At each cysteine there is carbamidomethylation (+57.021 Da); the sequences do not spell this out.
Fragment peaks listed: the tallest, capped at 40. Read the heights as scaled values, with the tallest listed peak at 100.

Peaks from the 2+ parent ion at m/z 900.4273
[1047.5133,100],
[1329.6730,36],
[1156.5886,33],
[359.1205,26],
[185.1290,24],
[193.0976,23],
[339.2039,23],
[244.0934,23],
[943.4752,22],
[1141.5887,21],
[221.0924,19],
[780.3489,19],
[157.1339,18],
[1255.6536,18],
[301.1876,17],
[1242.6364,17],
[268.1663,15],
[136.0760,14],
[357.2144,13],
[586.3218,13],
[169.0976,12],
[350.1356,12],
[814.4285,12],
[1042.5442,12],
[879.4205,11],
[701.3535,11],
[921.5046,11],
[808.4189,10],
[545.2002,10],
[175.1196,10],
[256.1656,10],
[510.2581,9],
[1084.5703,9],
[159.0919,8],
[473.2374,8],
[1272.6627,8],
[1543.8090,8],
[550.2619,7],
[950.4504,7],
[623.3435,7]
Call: NEDWVNVELDLGDGPK
Confidence: 0.99
Theoretical neutral mass: 1798.8374 Da; Mass error: +1.5 ppm; From protein: Leucine--tRNA ligase (leuS, A0ABY3Z6D1); Protein positions: 583-598; Taxon: Streptomyces rimosus; Neutral mass: 1798.840 Da; Residues whose order the peaks leave open: N1-E2, G12-D13, G14-K16
Annotated peaks: {"imm. W": 159.0919, "b2": 244.0934, "y3": 301.1876, "b3": 359.1205, "y5": 473.2374, "b4": 545.2002, "y6": 586.3218, "y7": 701.3535, "y8": 814.4285, "y9": 943.4752, "y10": 1042.5442, "y11": 1156.5886, "y12": 1255.6536}

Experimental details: Species of origin: Streptomyces rimosus subsp. rimosus. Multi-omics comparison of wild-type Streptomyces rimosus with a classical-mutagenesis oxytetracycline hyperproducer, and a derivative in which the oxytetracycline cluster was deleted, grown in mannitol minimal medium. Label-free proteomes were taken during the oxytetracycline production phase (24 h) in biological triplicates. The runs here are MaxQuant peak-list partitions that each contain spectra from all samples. Conditions of this sample: material: cells. Enzyme: trypsin. The instrument in this experiment was Q Exactive HF. Fragment m/z values are singly charged equivalents where a charge could be assigned, and as recorded otherwise.